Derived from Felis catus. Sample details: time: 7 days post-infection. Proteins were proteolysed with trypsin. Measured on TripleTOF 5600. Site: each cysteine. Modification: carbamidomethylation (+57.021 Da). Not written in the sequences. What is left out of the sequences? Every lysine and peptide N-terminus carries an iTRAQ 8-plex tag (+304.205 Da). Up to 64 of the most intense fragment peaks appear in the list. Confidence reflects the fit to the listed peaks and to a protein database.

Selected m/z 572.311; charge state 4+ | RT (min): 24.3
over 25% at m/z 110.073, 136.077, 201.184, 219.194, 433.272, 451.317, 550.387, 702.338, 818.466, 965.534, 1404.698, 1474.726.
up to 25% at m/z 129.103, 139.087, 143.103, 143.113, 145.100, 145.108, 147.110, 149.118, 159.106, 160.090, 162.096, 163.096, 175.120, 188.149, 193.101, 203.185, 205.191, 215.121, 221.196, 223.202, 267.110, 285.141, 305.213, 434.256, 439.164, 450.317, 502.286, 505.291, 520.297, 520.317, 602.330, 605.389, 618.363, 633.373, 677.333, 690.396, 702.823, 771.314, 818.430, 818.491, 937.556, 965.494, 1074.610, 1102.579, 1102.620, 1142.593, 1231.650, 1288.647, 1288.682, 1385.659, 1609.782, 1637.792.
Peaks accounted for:
451.317 y1 +K
550.387 y2 +V
433.272 b1 +Q
520.297 b2 +S
690.396 b4 +IG
818.466 b5 +Q
965.534 b6 +F
1102.579 b7 +H
1231.650 b8 +E
1288.647 b9 +G
702.338 b10^2 +D
1474.726 b11 +A
1637.792 b12 +Y
818.430 y12-H2O^2
502.286 b2-H2O
1385.659 b10-H2O
605.389 a3
1609.782 a12
267.110 internal HE
110.073 immonium H
136.077 immonium Y
305.213 tag ion
Interpretation: QSIGQFHEGDAYVVK (very strong)
Mods: only the fixed ones
Molecular formula: C89[13C]14H160N26[15N]2O30
Explained intensity: 57%
Backbone bonds with an ion: 13 of 14
Protein: Gelsolin-like domain-containing protein (SVIL, A0ABI7ZHG3)
Neutral mass: 2285.215 Da
Order not shown by the fragments: I3-G4